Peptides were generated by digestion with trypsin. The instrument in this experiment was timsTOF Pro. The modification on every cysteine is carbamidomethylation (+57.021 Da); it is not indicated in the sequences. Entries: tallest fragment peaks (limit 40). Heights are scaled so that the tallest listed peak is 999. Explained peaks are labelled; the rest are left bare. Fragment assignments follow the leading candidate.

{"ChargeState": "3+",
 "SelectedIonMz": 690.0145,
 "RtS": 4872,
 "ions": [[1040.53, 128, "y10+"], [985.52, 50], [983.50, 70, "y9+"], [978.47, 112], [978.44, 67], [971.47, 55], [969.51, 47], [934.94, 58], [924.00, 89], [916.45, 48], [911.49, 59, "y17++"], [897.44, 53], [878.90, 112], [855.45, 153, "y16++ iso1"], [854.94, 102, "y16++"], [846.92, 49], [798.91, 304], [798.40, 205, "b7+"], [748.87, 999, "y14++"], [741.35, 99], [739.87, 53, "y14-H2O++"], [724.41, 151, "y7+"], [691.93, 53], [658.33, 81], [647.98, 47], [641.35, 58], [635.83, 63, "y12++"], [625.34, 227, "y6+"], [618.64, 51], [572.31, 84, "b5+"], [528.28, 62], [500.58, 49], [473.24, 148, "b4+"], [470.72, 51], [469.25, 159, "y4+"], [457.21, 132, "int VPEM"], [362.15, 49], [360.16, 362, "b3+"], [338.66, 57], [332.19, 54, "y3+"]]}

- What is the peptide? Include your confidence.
  1) DMIIVPEMVGCVVGVHQGK [0.99]